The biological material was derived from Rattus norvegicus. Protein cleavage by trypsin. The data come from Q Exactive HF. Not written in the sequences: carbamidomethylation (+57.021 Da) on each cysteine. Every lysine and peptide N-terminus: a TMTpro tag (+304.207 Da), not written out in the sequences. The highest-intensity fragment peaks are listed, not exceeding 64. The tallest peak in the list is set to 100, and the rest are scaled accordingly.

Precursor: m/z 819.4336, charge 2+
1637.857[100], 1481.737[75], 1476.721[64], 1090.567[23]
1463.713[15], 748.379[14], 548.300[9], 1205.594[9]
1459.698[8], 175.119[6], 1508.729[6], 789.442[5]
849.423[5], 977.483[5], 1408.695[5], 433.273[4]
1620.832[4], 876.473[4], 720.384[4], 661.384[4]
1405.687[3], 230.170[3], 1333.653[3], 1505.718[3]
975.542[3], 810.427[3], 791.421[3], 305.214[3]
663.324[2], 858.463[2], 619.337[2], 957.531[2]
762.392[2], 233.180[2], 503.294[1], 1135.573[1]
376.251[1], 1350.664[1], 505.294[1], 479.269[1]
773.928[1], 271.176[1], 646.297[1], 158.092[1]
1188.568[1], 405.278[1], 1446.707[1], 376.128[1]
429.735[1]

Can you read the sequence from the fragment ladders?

At charge 2+, a precursor m/z of 819.4336 gives a neutral mass of 1636.853 Da.

y series, C-terminal end first, starting from the mass of water plus a proton (19.018):
y1 175.119: +156.101 = R
y 503.294: +328.175 = a gap, left open
y 663.324: +160.030 = C(+57.02)
y 762.392: +99.068 = V
y 849.423: +87.031 = S
y 977.483: +128.060 = Q
y 1090.567: +113.084 = L/I
y 1205.594: +115.027 = D
From the last y ion to the whole peptide (MH+): 432.27 = Q with the terminal +304.21

b series from the N-terminal end, starting value H+ (1.007):
b1 433.273: +432.266 = Q with the terminal +304.21
b2 548.300: +115.027 = D
b3 661.384: +113.084 = L/I
b4 789.442: +128.058 = Q
b5 876.473: +87.031 = S
b6 975.542: +99.069 = V
b7 1135.573: +160.031 = C(+57.02)
b9 1350.664: +215.091 = a gap, perhaps N + T, or Q + S
From the last b ion to the whole peptide (MH+ - H2O): 269.19 = a gap, perhaps L/I + R

Between the cleavages of b 1350.664 and y 175.119, by the precursor mass: 113.08 = L/I

What the steps support is QDLQSVC[gap 215.091]LR; they leave the rest open. L stands for leucine or isoleucine, which have the same mass.

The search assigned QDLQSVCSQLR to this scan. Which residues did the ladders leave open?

215.091 Da is SQ, whose residues add up to 215.091.
Total: 1636.853 Da calculated, 1636.853 Da from the precursor.

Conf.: 99%
Ion assignments:
- y1, 175.119
- y4, 503.294
- y5, 663.324
- y6, 762.392
- y7, 849.423
- y8, 977.483
- y9, 1090.567
- y10, 1205.594
- b1, 433.273
- b2, 548.300
- b3, 661.384
- b4, 789.442
- b5, 876.473
- b6, 975.542
- b7, 1135.573
- b9, 1350.664
- y1-NH3, 158.092
- y2-NH3, 271.176
- y5-NH3, 646.297
- y10-NH3, 1188.568
- b5-H2O, 858.463
- b6-H2O, 957.531
- a1, 405.278
- p-H2O++, 810.427
- p, 1637.857
- internal CSQ, 376.128
- whole tag, 305.214